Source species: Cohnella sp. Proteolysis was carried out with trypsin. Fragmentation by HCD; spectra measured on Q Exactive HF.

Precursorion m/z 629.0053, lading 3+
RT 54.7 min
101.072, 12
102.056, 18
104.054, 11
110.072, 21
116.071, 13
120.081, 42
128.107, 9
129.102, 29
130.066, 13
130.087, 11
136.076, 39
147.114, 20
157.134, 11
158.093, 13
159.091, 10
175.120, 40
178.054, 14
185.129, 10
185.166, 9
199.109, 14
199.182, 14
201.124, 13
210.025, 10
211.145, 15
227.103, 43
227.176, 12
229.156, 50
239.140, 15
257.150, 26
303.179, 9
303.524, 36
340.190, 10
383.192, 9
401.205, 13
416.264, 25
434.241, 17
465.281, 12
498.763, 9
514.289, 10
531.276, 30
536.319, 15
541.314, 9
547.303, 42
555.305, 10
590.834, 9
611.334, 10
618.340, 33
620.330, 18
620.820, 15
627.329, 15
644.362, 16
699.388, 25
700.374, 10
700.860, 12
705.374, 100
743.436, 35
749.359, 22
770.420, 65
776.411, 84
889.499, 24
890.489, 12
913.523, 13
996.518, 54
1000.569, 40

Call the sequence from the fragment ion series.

The precursor appears at m/z 629.0053 with charge 3+; its neutral mass is 1883.994 Da.

Starting from water plus a proton (19.018), the y series reads from the C-terminus:
y1 175.120: +156.102 = R
y2 303.179: +128.059 = Q
y3 416.264: +113.085 = L/I
y4 547.303: +131.039 = M
y5 618.340: +71.037 = A
y6 705.374: +87.034 = S
y7 776.411: +71.037 = A
y8 889.499: +113.088 = L/I
Intact peptide (MH+) less the final y ion: 995.50 = an unread stretch

b ions, from the N-terminus, starting at a proton (1.007):
b(n) 465.281: +464.274 = an unread stretch
b(n) 536.319: +71.038 = A
b(n) 699.388: +163.069 = Y
b(n) 770.420: +71.032 = A
b(n) 996.518: +226.098 = possibly E + P (order not shown)

These steps get as far as [464.274 Da]AYA[226.098 Da]LASAMLQR, leaving the gaps open. Leu and Ile weigh the same, so both are written L.

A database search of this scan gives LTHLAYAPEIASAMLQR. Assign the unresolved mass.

LTHL weighs 464.275, for the gap of 464.274.
PE weighs 226.095, for the gap of 226.098.
Peptide mass: 1883.993 Da (calculated).

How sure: firm
What each peak is: 175.120 -> y1, 303.179 -> y2, 416.264 -> y3, 547.303 -> y4, 618.340 -> y5, 705.374 -> y6, 776.411 -> y7, 889.499 -> y8, 465.281 -> b4, 536.319 -> b5, 699.388 -> b6, 770.420 -> b7, 434.241 -> b8^2, 996.518 -> b9, 498.763 -> b9^2, 555.305 -> b10^2, 158.093 -> y1-17, 157.134 -> LA-28 internal, 185.129 -> LA internal, 199.109 -> PE-28 internal, 227.103 -> PE internal, 340.190 -> PEI internal, 401.205 -> EIAS internal, 101.072 -> imm. Q, 102.056 -> imm. E, 104.054 -> imm. M, 110.072 -> imm. H, 136.076 -> imm. Y